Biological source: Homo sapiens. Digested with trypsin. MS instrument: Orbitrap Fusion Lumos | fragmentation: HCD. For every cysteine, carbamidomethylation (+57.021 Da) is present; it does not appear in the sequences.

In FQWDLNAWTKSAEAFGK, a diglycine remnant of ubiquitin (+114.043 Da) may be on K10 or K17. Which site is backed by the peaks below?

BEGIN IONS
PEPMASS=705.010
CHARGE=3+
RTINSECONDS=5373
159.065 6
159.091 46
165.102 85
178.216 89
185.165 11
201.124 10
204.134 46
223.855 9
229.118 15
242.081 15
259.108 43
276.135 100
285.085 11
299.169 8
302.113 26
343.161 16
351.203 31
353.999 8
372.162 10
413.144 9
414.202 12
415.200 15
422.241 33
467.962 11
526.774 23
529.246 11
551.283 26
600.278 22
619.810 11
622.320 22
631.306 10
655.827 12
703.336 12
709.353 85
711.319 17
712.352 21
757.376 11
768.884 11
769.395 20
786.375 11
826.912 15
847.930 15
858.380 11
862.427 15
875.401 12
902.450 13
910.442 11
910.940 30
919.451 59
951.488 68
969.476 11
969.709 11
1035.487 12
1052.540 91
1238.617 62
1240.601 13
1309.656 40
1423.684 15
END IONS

y2 at 204.134, y4 at 422.241 and y7 at 709.353 can be matched with the modification on K10, but not with it on K17. The site of modification is K10; the peptide is FQWDLNAWTK[GG]SAEAFGK.

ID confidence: very high
Peak labels: 204.13: y2 +GK | 351.20: y3 +F | 422.24: y4 +A | 551.28: y5 +E | 622.32: y6 +A | 709.35: y7 +S | 951.49: y8 +K[GG] | 1052.54: y9 +T | 526.77: y9++ | 1238.62: y10 +W | 619.81: y10++ | 1309.66: y11 +A | 1423.68: y12 +N | 712.35: y12++ | 919.45: y15++ +WDL | 276.14: b2 +FQ | 875.40: b7 | 910.44: y15-H2O++ | 910.94: y15-NH3++ | 259.11: b2-NH3 | 858.38: b7-NH3 | 201.12: int. DL-CO | 229.12: int. DL | 302.11: int. WD | 343.16: int. DLN | 415.20: int. WDL | 159.09: immonium W